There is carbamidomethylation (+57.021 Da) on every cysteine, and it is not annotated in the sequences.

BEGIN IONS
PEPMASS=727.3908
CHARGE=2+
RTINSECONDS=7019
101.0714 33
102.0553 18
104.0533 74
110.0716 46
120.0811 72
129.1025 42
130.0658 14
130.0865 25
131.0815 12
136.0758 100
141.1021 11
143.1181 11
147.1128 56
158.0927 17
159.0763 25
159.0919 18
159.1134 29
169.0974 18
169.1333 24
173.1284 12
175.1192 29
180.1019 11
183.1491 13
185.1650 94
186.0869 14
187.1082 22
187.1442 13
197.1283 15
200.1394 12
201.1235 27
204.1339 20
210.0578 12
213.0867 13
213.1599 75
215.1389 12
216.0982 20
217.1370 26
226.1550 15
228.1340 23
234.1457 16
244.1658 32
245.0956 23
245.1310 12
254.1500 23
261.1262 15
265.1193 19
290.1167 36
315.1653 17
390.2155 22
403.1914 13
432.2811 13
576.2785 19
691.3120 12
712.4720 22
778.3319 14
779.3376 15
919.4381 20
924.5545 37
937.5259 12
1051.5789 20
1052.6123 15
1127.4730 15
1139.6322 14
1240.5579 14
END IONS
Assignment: SAMINGYTAIALTK (0.90)
Elemental formula: C64H108N16O20S; Precursor error: +1.6 ppm; Backbone bonds with an ion: 6 of 13; Organism: Caenorhabditis elegans; Stretches of unproven order: S1-A2, G6-I10, A11-T13
Assigned peaks: 147.1128: y1, 432.2811: y4, 937.5259: y9, 1051.5789: y10, 159.0763: b2, 290.1167: b3, 129.1025: y1-18, 130.0865: y1-17, 131.0815: a2, 104.0533: imm M, 136.0758: imm Y

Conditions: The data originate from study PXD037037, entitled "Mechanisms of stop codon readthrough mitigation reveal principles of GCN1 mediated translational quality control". Species listed for the study: Caenorhabditis elegans and Homo sapiens. The peptides come from proteins digested with trypsin. Fragmentation: HCD; instrument: Q Exactive HF.